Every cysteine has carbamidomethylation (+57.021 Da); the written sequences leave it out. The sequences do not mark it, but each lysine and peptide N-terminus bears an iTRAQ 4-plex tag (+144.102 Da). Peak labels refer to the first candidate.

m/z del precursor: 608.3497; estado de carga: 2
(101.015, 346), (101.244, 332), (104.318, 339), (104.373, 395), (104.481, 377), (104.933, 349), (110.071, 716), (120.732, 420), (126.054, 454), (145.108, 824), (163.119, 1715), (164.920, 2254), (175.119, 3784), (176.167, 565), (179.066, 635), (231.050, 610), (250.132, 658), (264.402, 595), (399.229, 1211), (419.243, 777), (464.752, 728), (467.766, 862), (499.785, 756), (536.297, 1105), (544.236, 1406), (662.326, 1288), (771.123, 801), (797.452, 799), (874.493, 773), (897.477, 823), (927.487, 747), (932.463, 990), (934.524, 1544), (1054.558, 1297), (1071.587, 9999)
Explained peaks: y1+ +R (175.119); y3+ +ML (419.243); y5+ +NE (662.326); y6+ +K (934.524); y6++ (467.766); b4+ (797.452); b4++ (399.229); b5++ +M (464.752); imm(H) (110.071); whole tag (145.108)
Proposed peptide: HKNEMLR
Confidence: 95%
Theoretical neutral mass: 1214.6797 Da
Precursor mass error: +4.2 ppm
Intensity explained: 30%
Cleavages seen: 5 of 6
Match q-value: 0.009
Organism: Mus musculus
Order taken from the database: N3-E4

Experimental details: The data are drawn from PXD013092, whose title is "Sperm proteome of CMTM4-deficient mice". Material from Mus musculus was analysed. Proteins were cut into peptides with trypsin. Recorded on Q Exactive.